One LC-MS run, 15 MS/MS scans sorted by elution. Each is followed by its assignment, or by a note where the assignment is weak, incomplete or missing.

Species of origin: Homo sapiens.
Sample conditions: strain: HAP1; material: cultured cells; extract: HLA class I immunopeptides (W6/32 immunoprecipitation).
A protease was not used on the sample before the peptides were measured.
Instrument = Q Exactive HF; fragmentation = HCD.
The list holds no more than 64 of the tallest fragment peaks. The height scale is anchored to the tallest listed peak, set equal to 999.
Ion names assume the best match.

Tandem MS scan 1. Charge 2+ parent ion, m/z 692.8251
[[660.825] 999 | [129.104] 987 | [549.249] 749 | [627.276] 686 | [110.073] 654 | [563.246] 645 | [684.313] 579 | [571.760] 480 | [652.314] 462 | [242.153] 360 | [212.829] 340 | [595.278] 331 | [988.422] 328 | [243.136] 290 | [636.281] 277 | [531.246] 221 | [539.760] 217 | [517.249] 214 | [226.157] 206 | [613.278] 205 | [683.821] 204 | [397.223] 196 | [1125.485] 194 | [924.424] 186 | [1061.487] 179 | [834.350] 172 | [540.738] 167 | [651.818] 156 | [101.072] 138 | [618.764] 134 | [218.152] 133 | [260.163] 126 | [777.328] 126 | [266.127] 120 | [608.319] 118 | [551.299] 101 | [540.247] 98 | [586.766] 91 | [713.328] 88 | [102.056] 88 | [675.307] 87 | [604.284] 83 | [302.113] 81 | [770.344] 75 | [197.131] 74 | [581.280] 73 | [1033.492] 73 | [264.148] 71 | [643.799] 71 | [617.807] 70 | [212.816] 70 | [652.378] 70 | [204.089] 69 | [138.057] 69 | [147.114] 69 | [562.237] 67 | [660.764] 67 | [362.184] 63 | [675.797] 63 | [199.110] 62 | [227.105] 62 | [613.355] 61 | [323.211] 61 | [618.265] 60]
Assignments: y(2)+ +QL = 260.163, y(3)+ +H = 397.223, y(5)+ +PG = 551.299, y(6)+ +G = 608.319, b(4)+ = 562.237, b(6)+ +TN = 777.328, b(7)+ +G = 834.350, b(9)+ +PG = 988.422, b(10)+ +H = 1125.485, b(10)++ = 563.246, b(11)++ +Q = 627.276, y(2)-H2O+ = 242.153, y(2)-NH3+ = 243.136, b(6)-CH4SO+ = 713.328, b(7)-CH4SO+ = 770.344, b(9)-CH4SO+ = 924.424, b(10)-CH4SO+ = 1061.487, b(11)-H2O++ = 618.265, b(11)-NH3++ = 618.764, parent-CH4SO++ = 660.825, parent-H2O++ = 683.821, parent-NH3++ = 684.313, Q immonium = 101.072, E immonium = 102.056, H immonium = 110.073
Matches:
1) REM[Oxidation]ETNGPGHQL (confidence 99%)

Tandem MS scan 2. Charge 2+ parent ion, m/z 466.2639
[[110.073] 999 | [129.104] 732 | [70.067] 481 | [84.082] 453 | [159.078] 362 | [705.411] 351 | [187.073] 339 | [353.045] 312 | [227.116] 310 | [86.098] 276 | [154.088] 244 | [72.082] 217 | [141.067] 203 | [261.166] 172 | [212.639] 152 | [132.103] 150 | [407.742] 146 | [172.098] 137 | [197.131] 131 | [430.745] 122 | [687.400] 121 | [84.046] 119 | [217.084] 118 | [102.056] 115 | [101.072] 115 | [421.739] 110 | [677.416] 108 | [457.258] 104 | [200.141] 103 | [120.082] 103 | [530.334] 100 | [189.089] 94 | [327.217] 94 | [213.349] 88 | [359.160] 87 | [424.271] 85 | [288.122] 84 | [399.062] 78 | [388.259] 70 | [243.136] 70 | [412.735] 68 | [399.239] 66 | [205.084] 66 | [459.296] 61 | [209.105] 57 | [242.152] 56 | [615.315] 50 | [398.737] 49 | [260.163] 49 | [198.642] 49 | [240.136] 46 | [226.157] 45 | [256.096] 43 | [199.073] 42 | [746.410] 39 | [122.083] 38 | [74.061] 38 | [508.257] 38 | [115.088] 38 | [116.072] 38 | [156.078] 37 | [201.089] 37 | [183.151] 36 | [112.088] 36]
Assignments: y(2)+ +HA = 227.116, y(5)+ +PPS = 508.257, b(3)+ +RLG = 327.217, b(4)+ +P = 424.271, b(4)++ = 212.639, b(5)++ +P = 261.166, b(7)+ +PS = 705.411, b(8)++ +H = 421.739, y(2)-H2O+ = 209.105, b(7)-H2O+ = 687.400, b(8)-H2O++ = 412.735, a(7)+ = 677.416, parent-H2O++ = 457.258, P immonium = 70.067, L/I immonium = 86.098, H immonium = 110.073, R-NH3 immonium = 112.088
Matches:
1) RLGPPPSHA (confidence 99%)

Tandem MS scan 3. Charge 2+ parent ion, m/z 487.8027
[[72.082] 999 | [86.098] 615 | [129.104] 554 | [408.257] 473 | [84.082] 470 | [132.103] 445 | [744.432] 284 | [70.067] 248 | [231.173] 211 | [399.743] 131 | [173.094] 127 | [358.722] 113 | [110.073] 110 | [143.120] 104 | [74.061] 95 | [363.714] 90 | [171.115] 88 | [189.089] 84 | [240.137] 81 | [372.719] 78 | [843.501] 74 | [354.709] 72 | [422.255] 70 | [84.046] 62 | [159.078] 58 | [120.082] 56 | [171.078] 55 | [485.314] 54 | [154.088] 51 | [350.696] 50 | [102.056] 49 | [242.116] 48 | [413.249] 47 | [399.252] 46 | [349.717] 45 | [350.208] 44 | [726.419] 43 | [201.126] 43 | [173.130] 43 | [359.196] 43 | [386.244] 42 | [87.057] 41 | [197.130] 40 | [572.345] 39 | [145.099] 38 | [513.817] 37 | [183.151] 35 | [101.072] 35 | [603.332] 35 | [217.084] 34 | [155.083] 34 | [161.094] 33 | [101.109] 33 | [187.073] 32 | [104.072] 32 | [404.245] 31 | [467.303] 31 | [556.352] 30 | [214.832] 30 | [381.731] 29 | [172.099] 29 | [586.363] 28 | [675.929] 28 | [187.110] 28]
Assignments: y(1)+ +L = 132.103, y(2)+ +V = 231.173, b(3)+ +KEK = 386.244, b(4)+ +V = 485.314, b(5)+ +S = 572.345, b(7)+ +TA = 744.432, b(7)++ = 372.719, b(8)+ +V = 843.501, b(8)++ = 422.255, b(2)-H2O+ = 240.137, b(4)-H2O+ = 467.303, b(7)-H2O+ = 726.419, b(7)-H2O++ = 363.714, b(8)-H2O++ = 413.249, a(1)+ = 101.109, AV-CO internal = 143.120, TA-CO internal = 145.099, TA-H2O internal = 155.083, ST-CO internal = 161.094, ST-H2O internal = 171.078, AV internal = 171.115, TA internal = 173.094, VS internal = 187.110, ST internal = 189.089, VSTA internal = 359.196, V immonium = 72.082, T immonium = 74.061, E-H2O immonium = 84.046, K-NH3 immonium = 84.082, L/I immonium = 86.098, E immonium = 102.056
Matches:
1) KEKVSTAVL (confidence 99%)

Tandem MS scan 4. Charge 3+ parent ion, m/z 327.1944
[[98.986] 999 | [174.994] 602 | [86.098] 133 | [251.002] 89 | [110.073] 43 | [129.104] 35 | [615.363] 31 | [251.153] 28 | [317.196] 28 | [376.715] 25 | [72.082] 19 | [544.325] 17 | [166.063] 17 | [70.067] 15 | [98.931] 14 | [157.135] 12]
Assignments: a(2)+ = 157.135, P immonium = 70.067, V immonium = 72.082, L/I immonium = 86.098, H immonium = 110.073
Matches:
1) ALKDPVHTV (confidence 60%)
2) KKAASFQTV (confidence 10%)

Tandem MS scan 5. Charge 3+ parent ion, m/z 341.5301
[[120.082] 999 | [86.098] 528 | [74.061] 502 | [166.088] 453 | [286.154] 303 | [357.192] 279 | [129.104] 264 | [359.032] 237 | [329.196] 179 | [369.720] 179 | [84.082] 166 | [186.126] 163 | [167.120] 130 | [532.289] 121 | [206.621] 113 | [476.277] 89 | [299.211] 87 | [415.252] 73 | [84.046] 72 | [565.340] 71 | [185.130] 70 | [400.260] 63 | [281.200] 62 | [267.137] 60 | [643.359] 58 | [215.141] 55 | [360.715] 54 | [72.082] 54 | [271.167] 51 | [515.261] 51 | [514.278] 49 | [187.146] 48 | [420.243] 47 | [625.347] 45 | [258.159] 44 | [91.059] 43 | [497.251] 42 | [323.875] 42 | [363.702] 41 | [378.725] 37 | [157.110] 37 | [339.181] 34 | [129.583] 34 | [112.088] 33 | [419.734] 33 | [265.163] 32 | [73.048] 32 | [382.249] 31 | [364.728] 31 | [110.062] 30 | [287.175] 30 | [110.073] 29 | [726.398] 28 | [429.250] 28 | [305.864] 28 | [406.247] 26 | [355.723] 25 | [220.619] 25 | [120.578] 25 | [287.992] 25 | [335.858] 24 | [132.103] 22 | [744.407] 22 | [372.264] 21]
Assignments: y(1)+ +F = 166.088, y(2)+ +T = 267.137, y(5)+ +GKI = 565.340, b(2)+ +RE = 286.154, b(3)+ +A = 357.192, b(5)+ +TG = 515.261, b(6)+ +K = 643.359, b(7)++ +I = 378.725, b(8)++ +T = 429.250, b(3)-H2O+ = 339.181, b(4)-H2O++ = 220.619, b(5)-H2O+ = 497.251, b(6)-H2O+ = 625.347, b(7)-H2O++ = 369.720, b(8)-H2O++ = 420.243, a(2)+ = 258.159, a(3)+ = 329.196, parent-NH3+++ = 335.858, GK internal = 186.126, IT-CO internal = 187.146, IT internal = 215.141, TGK internal = 287.175, GKI internal = 299.211, TGKI internal = 400.260, T immonium = 74.061, E-H2O immonium = 84.046, K-NH3 immonium = 84.082, L/I immonium = 86.098, R-NH3 immonium = 112.088, F immonium = 120.082
Matches:
1) REATGKITF (confidence 99%)

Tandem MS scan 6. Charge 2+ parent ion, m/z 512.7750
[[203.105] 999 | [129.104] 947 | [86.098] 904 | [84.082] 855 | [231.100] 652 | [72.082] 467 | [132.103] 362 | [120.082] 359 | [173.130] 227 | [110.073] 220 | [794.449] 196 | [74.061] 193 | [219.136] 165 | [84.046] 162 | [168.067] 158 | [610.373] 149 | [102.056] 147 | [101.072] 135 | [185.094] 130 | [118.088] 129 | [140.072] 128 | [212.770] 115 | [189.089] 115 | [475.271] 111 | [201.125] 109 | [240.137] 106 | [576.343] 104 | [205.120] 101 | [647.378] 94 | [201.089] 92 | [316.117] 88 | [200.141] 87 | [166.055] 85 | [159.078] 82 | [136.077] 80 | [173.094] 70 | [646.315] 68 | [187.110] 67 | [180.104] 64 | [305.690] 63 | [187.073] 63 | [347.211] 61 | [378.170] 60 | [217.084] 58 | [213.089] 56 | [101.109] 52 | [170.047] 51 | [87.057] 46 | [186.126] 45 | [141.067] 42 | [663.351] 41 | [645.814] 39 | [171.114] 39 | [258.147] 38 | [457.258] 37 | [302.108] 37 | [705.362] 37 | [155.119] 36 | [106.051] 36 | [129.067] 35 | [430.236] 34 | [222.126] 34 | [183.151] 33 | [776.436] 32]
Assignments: y(1)+ +L = 132.103, y(2)+ +S = 219.136, y(5)+ +KQT = 576.343, y(6)+ +A = 647.378, y(7)+ +F = 794.449, b(2)+ +TE = 231.100, b(3)+ +F = 378.170, b(6)+ +AKQ = 705.362, y(2)-H2O+ = 201.125, y(4)-H2O+ = 430.236, y(7)-H2O+ = 776.436, b(2)-H2O+ = 213.089, a(1)+ = 74.061, a(2)+ = 203.105, TS internal = 189.089, AK internal = 200.141, FAK internal = 347.211, FAKQ internal = 475.271, E-H2O immonium = 84.046, K-NH3 immonium = 84.082, L/I immonium = 86.098, Q immonium = 101.072, K immonium = 101.109, E immonium = 102.056, F immonium = 120.082
Matches:
1) TEFAKQTSL (confidence 99%)

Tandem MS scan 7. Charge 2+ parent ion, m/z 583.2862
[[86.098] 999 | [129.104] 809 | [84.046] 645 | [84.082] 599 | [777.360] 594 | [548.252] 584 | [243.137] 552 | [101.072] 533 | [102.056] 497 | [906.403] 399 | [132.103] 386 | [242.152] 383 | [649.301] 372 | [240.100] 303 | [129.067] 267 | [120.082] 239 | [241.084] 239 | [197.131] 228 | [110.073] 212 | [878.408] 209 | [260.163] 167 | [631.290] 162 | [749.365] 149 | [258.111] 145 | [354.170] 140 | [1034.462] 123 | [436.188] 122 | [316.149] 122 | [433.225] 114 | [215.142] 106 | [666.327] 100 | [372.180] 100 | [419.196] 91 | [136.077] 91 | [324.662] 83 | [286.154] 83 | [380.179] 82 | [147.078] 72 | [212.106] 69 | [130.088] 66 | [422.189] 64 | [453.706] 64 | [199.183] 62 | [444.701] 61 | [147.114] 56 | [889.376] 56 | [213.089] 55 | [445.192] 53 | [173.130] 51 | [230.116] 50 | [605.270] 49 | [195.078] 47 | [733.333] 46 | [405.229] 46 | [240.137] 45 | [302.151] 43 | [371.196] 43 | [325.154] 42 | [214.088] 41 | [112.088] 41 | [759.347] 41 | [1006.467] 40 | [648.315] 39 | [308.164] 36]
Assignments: y(1)+ +L = 132.103, y(2)+ +Q = 260.163, b(2)+ +RE = 286.154, b(3)+ +F = 433.225, b(4)+ +D = 548.252, b(5)+ +T = 649.301, b(5)++ = 325.154, b(6)+ +Q = 777.360, b(7)+ +E = 906.403, b(7)++ = 453.706, b(8)+ +Q = 1034.462, y(2)-H2O+ = 242.152, y(2)-NH3+ = 243.137, y(3)-H2O+ = 371.196, y(3)-NH3+ = 372.180, b(5)-H2O+ = 631.290, b(5)-H2O++ = 316.149, b(6)-H2O+ = 759.347, b(6)-H2O++ = 380.179, b(7)-NH3+ = 889.376, b(7)-H2O++ = 444.701, b(7)-NH3++ = 445.192, a(3)+ = 405.229, a(6)+ = 749.365, a(7)+ = 878.408, a(8)+ = 1006.467, TQ-H2O internal = 212.106, TQ internal = 230.116, QE-H2O internal = 240.100, QE internal = 258.111, E-H2O immonium = 84.046, L/I immonium = 86.098, Q immonium = 101.072, E immonium = 102.056, R-NH3 immonium = 112.088, F immonium = 120.082
Matches:
1) REFDTQEQL (confidence 99%)

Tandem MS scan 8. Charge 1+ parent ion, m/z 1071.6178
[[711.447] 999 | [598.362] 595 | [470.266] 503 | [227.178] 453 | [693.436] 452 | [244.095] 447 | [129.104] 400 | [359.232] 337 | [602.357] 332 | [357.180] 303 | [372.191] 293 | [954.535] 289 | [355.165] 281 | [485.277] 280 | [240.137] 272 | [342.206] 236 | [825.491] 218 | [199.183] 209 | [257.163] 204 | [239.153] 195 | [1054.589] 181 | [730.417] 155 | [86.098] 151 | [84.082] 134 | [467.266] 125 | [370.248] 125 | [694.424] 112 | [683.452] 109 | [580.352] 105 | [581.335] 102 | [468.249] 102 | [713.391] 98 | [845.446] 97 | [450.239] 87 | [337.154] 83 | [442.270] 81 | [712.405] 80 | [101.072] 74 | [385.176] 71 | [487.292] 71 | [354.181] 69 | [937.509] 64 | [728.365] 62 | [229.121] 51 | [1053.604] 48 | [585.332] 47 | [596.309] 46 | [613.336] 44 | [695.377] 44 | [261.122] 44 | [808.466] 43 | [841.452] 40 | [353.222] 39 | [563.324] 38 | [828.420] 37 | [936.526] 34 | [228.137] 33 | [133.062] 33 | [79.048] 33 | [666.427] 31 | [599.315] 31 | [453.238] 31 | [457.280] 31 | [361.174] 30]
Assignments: y(3)+ +NEV = 361.174, y(5)+ +KI = 602.357, y(6)+ +Q = 730.417, y(7)+ +D = 845.446, b(2)+ +IL = 227.178, b(3)+ +D = 342.206, b(4)+ +Q = 470.266, b(5)+ +K = 598.362, b(6)+ +I = 711.447, b(7)+ +N = 825.491, b(8)+ +E = 954.535, y(2)-H2O+ = 229.121, y(5)-NH3+ = 585.332, y(6)-H2O+ = 712.405, y(6)-NH3+ = 713.391, y(7)-NH3+ = 828.420, b(4)-NH3+ = 453.238, b(5)-H2O+ = 580.352, b(5)-NH3+ = 581.335, b(6)-H2O+ = 693.436, b(6)-NH3+ = 694.424, b(7)-NH3+ = 808.466, b(8)-H2O+ = 936.526, b(8)-NH3+ = 937.509, a(2)+ = 199.183, a(4)+ = 442.270, a(6)+ = 683.452, parent-H2O+ = 1053.604, parent-NH3+ = 1054.589, IN internal = 228.137, DQ internal = 244.095, QK internal = 257.163, LDQ internal = 357.180, QKI internal = 370.248, DQK internal = 372.191, LDQK internal = 485.277, K-NH3 immonium = 84.082, L/I immonium = 86.098, Q immonium = 101.072
Matches:
1) ILDQKINEV (confidence 99%)

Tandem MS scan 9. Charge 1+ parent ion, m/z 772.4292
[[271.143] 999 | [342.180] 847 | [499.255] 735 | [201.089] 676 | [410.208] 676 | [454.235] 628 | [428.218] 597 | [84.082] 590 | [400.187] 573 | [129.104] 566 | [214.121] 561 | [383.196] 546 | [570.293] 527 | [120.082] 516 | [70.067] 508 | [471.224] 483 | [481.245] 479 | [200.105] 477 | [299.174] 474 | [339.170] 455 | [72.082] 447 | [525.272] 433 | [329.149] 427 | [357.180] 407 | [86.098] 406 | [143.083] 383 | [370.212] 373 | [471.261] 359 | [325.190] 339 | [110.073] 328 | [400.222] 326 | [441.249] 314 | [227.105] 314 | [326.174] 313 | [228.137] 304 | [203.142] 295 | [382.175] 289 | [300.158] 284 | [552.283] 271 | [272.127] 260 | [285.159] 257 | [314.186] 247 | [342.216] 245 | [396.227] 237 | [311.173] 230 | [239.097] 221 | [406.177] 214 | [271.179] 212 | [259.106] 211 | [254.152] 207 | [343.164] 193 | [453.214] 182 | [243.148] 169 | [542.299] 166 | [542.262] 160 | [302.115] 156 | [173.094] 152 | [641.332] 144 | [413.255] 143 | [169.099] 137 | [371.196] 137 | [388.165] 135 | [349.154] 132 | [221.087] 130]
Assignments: y(2)+ +AL = 203.142, b(2)+ +AE = 201.089, b(3)+ +V = 300.158, b(4)+ +G = 357.180, b(5)+ +A = 428.218, b(6)+ +A = 499.255, b(7)+ +A = 570.293, b(8)+ +A = 641.332, b(4)-H2O+ = 339.170, b(5)-H2O+ = 410.208, b(6)-H2O+ = 481.245, b(7)-H2O+ = 552.283, a(2)+ = 173.094, a(5)+ = 400.222, a(6)+ = 471.261, a(7)+ = 542.299, GAA internal = 200.105, AAA internal = 214.121, VGA internal = 228.137, GAAA internal = 271.143, AAAA internal = 285.159, VGAA internal = 299.174, V immonium = 72.082, L/I immonium = 86.098
Matches:
1) AEVGAAAAL (confidence 98%)

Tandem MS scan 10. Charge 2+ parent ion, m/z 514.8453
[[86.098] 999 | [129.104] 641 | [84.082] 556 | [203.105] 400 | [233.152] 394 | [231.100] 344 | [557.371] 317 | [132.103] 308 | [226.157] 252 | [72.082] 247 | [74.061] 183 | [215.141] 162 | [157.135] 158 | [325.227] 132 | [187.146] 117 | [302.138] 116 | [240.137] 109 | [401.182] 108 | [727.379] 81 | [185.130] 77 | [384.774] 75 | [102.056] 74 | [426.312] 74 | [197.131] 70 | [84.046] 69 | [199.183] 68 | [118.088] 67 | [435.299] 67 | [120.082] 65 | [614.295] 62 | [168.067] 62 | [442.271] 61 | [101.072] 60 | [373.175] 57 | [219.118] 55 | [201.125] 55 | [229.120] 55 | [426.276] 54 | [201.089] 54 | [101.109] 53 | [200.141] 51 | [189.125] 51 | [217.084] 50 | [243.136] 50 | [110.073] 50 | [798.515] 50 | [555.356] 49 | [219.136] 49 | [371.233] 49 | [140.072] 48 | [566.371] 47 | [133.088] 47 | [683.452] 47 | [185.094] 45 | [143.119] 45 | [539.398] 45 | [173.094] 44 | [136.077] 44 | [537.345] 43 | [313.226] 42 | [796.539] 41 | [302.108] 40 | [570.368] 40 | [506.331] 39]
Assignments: y(1)+ +L = 132.103, y(2)+ +T = 233.152, b(3)+ +KEI = 371.233, b(4)+ +A = 442.271, b(5)+ +K = 570.368, b(6)+ +L = 683.452, b(7)+ +I = 796.539, y(2)-H2O+ = 215.141, b(2)-H2O+ = 240.137, a(1)+ = 101.109, parent-NH3++ = 506.331, IAK internal = 313.226, IAKL internal = 426.312, T immonium = 74.061, E-H2O immonium = 84.046, K-NH3 immonium = 84.082, L/I immonium = 86.098, E immonium = 102.056
Matches:
1) KEIAKLITL (confidence 99%)
Likely co-fragmented peptide: TEAAVPKVTL/2 at m/z 514.81, with b(2)+ = 231.100, b(3)+ = 302.138, b(4)+ = 373.175, y(5)+ = 557.371, y(8)+ = 798.515

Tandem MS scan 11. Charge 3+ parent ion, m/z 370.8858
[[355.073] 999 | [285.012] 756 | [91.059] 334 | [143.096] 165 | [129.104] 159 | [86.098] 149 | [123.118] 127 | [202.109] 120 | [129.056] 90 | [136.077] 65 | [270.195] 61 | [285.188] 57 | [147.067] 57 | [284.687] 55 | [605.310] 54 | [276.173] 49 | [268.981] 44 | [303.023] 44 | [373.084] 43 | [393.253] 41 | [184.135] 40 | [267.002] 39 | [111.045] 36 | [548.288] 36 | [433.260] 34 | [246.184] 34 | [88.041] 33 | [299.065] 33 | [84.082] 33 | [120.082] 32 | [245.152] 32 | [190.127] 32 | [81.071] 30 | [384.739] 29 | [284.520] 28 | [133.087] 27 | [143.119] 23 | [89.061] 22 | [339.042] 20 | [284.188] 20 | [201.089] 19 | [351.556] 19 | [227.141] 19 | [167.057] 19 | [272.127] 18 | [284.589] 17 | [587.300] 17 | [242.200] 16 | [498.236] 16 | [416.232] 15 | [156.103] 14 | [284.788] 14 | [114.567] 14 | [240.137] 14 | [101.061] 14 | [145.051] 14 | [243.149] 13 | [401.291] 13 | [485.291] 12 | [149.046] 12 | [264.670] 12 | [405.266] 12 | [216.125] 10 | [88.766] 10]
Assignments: y(2)+ +KV = 246.184, y(3)+ +F = 393.253, b(2)+ +RL = 270.195, b(3)+ +Y = 433.260, b(4)+ +D = 548.288, b(5)+ +G = 605.310, b(3)-NH3+ = 416.232, b(5)-H2O+ = 587.300, a(2)+ = 242.200, a(3)+ = 405.266, K-NH3 immonium = 84.082, L/I immonium = 86.098, D immonium = 88.041, F immonium = 120.082, Y immonium = 136.077
Matches:
1) RLYDGLFKV (confidence 90%)

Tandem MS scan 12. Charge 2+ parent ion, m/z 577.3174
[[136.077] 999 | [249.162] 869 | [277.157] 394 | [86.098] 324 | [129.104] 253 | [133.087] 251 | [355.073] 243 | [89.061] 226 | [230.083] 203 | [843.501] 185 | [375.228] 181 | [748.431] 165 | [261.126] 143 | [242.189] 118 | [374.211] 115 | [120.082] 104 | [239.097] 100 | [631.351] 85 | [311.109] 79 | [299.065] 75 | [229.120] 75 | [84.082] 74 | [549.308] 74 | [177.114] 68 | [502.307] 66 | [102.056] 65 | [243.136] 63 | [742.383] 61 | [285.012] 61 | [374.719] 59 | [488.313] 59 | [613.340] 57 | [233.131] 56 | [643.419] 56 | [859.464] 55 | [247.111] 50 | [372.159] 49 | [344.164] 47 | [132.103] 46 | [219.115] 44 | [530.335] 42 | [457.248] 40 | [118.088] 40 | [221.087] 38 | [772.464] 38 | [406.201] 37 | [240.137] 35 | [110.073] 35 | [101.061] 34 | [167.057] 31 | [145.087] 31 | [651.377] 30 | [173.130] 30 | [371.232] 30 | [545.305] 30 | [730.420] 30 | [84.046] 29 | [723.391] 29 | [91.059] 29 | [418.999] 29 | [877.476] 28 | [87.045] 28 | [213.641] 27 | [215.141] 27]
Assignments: y(1)+ +V = 118.088, y(3)+ +KE = 375.228, y(4)+ +L = 488.313, y(5)+ +Y = 651.377, y(6)+ +P = 748.431, y(6)++ = 374.719, y(7)+ +E = 877.476, b(2)+ +YL = 277.157, b(3)+ +E = 406.201, y(2)-H2O+ = 229.120, y(6)-H2O+ = 730.420, y(7)-H2O+ = 859.464, a(2)+ = 249.162, LE-CO internal = 215.141, PY-CO internal = 233.131, LK internal = 242.189, LE internal = 243.136, PY internal = 261.126, LKE internal = 371.232, PYL internal = 374.211, PYLK internal = 502.307, PYLKE internal = 631.351, E-H2O immonium = 84.046, K-NH3 immonium = 84.082, L/I immonium = 86.098, E immonium = 102.056, Y immonium = 136.077
Matches:
1) YLEPYLKEV (confidence 99%)

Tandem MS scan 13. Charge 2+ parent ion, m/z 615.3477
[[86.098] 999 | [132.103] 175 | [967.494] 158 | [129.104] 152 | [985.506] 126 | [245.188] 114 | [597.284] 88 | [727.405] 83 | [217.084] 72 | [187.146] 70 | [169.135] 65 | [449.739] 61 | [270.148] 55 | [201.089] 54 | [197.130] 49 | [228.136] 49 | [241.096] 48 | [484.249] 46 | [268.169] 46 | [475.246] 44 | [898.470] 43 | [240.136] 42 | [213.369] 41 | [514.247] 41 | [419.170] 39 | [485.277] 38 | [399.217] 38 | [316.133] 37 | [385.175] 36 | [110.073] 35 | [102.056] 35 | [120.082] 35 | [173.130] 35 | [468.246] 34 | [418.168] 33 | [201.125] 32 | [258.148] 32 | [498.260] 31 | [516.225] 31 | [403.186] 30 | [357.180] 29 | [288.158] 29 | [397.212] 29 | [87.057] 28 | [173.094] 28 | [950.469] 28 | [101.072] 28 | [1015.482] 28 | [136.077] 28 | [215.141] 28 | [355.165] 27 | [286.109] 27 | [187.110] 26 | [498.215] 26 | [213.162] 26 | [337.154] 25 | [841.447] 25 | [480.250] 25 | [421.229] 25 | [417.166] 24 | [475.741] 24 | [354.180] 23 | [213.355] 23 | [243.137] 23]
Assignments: y(1)+ +L = 132.103, y(2)+ +I = 245.188, b(2)+ +KE = 258.148, b(4)+ +NL = 485.277, b(6)+ +EL = 727.405, b(7)+ +N = 841.447, b(7)++ = 421.229, b(8)+ +G = 898.470, b(8)++ = 449.739, b(9)+ +S = 985.506, b(2)-H2O+ = 240.136, b(3)-H2O+ = 354.180, b(3)-NH3+ = 355.165, b(4)-NH3+ = 468.246, b(9)-H2O+ = 967.494, b(9)-H2O++ = 484.249, SI-CO internal = 173.130, SI internal = 201.125, LE-CO internal = 215.141, NL internal = 228.136, LE internal = 243.137, ENL internal = 357.180, L/I immonium = 86.098, N immonium = 87.057, E immonium = 102.056
Matches:
1) KENLELNGSIL (confidence 99%)

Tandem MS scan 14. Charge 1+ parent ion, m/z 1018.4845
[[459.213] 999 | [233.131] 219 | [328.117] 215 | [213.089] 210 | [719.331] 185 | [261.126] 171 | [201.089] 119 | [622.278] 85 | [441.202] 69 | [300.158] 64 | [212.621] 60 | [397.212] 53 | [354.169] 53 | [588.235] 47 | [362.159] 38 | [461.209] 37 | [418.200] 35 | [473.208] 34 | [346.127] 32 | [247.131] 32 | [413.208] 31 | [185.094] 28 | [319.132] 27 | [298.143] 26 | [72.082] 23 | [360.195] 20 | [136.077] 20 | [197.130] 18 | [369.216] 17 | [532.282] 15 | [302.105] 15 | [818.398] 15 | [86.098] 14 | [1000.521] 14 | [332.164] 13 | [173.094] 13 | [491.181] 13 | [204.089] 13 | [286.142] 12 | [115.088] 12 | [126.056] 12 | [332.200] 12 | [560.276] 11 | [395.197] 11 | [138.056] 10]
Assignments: y(2)+ +DL = 247.131, y(3)+ +D = 362.159, y(4)+ +P = 459.213, y(5)+ +Y = 622.278, y(6)+ +P = 719.331, y(7)+ +V = 818.398, b(2)+ +AE = 201.089, b(3)+ +V = 300.158, b(4)+ +P = 397.212, b(5)+ +Y = 560.276, y(4)-H2O+ = 441.202, a(2)+ = 173.094, a(4)+ = 369.216, a(5)+ = 532.282, PD-CO internal = 185.094, VP internal = 197.130, PD internal = 213.089, PY-CO internal = 233.131, PY internal = 261.126, PDD internal = 328.117, VPY internal = 360.195, PYPD internal = 473.208, YPDD internal = 491.181, PYPDD internal = 588.235, V immonium = 72.082, L/I immonium = 86.098, Y immonium = 136.077
Matches:
1) AEVPYPDDL (confidence 99%)

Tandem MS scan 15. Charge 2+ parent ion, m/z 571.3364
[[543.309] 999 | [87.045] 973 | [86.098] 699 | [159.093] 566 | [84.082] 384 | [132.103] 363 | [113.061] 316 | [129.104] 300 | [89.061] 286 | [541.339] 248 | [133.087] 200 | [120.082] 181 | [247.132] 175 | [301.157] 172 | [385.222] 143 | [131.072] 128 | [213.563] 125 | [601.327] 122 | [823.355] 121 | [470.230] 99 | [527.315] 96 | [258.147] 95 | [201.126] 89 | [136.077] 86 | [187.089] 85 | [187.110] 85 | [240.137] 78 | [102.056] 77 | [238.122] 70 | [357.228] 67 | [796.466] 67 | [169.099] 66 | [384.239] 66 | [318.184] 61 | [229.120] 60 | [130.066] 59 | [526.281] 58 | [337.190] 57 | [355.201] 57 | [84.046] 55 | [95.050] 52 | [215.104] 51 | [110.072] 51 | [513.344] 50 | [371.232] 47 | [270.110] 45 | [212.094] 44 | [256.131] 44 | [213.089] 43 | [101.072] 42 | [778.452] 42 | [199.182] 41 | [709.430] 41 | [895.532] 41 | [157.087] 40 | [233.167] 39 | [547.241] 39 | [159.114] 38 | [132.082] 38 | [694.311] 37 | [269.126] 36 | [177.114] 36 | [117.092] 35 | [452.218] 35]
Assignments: y(1)+ +L = 132.103, y(2)+ +D = 247.132, y(6)+ = 601.327, b(2)+ +KE = 258.147, b(3)+ +L = 371.232, b(5)+ +GI = 541.339, b(7)+ +PA = 709.430, b(8)+ +S = 796.466, b(9)+ +V = 895.532, y(2)-H2O+ = 229.120, b(2)-H2O+ = 240.137, b(8)-H2O+ = 778.452, a(5)+ = 513.344, PAS-H2O internal = 238.122, PAS internal = 256.131, PASV internal = 355.201, PASVD internal = 470.230, E-H2O immonium = 84.046, K-NH3 immonium = 84.082, L/I immonium = 86.098, E immonium = 102.056
Matches:
1) KELGIPASVDL (confidence 99%)